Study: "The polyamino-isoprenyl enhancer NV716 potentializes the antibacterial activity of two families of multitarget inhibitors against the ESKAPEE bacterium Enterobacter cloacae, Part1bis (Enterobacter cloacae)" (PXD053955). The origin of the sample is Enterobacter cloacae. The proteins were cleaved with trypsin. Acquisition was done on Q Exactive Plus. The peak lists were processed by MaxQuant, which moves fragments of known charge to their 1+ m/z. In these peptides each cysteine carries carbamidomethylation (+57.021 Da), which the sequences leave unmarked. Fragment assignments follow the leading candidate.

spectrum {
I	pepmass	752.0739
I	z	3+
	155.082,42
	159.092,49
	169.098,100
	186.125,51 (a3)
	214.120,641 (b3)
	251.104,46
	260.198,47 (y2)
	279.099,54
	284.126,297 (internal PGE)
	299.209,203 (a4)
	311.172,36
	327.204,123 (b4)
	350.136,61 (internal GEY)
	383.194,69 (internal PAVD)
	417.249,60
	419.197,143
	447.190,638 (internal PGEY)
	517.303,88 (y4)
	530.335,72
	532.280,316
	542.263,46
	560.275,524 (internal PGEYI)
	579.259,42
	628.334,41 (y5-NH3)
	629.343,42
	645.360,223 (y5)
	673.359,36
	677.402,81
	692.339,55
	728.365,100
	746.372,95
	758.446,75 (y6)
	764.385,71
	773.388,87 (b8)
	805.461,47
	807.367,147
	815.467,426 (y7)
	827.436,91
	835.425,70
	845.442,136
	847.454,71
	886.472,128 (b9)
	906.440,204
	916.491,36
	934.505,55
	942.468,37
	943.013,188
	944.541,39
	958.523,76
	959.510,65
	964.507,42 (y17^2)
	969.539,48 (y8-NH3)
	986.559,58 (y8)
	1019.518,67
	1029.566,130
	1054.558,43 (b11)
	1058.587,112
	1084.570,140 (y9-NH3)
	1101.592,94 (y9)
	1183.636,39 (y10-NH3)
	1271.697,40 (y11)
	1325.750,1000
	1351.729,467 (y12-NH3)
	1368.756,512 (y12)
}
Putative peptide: GGVIPGEYIPAVDK[Carbamyl]GIQEQLK [high, 90%]
Mods: carbamylation on K14
Chemical formula: C101H164N26O32
Monoisotopic mass: 2253.2005 Da
Mass error: -0.3 ppm
Bond coverage: 13 of 20
Measured neutral mass: 2253.200 Da